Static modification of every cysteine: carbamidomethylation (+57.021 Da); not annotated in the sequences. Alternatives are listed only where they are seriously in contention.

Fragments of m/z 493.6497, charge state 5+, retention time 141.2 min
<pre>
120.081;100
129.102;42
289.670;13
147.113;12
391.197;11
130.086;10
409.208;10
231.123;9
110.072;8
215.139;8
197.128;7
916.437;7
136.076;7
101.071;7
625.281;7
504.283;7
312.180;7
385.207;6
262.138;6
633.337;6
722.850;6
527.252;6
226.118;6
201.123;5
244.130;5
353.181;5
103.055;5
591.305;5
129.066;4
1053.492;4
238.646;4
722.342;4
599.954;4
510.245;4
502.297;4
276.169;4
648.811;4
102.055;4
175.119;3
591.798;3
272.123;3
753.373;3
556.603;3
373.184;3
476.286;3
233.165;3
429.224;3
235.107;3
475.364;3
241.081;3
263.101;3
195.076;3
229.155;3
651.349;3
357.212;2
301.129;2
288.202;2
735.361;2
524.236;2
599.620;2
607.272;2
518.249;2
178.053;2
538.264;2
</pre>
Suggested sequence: FKDIFQEIFDKHYKTDFDK (99%)
Modified residues: none
Chemical formula: C117H166N26O33
Calculated monoisotopic mass: 2463.2111 Da
Intensity explained: 72%
Bonds covered: 15 of 18
Source protein: Isocitrate dehydrogenase [NADP], mitochondrial (IDH2, P48735)
Location: 262-280
Taxon: Homo sapiens
Observed mass: 2463.212 Da
Order not fixed by the main ion series: F1-K2, Q6-I8
Fragment assignments:
<pre>
120.081;100 F immonium
129.102;42 y1-H2O
289.670;13 unassigned
147.113;12 y1
391.197;11 b3
130.086;10 y1-NH3
409.208;10 y3
231.123;9 unassigned
110.072;8 H immonium
215.139;8 unassigned
197.128;7 unassigned
916.437;7 y7
136.076;7 Y immonium
101.071;7 Q immonium
625.281;7 y5
504.283;7 b4
312.180;7 unassigned
385.207;6 unassigned
262.138;6 y2
633.337;6 b5-H2O
722.850;6 y11(2+) isotope
527.252;6 y8(2+)
226.118;6 unassigned
201.123;5 unassigned
244.130;5 y2-H2O
353.181;5 unassigned
103.055;5 unassigned
591.305;5 y9(2+)
129.066;4 unassigned
1053.492;4 y8
238.646;4 unassigned
722.342;4 y11(2+)
599.954;4 unassigned
510.245;4 unassigned
502.297;4 unassigned
276.169;4 b2
648.811;4 y10(2+)
102.055;4 E immonium
175.119;3 unassigned
591.798;3 unassigned
272.123;3 unassigned
753.373;3 y6
556.603;3 unassigned
373.184;3 b3-H2O
476.286;3 a4
233.165;3 unassigned
429.224;3 int. KHY
235.107;3 int. FD-CO
475.364;3 unassigned
241.081;3 unassigned
263.101;3 int. FD
195.076;3 unassigned
229.155;3 unassigned
651.349;3 b5
357.212;2 int. KDI
301.129;2 int. HY
288.202;2 unassigned
735.361;2 y6-H2O
524.236;2 y4
599.620;2 unassigned
607.272;2 y5-H2O
518.249;2 y8-H2O(2+)
178.053;2 unassigned
538.264;2 unassigned
</pre>

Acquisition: Species sampled: Homo sapiens. Experimental condition: material: peripheral blood mononuclear cells; treatment: untreated control; extract: cytoplasmic proteins; method: LC-MS/MS, Q Exactive. Cleavage enzyme: trypsin. Method used for fragmentation: HCD.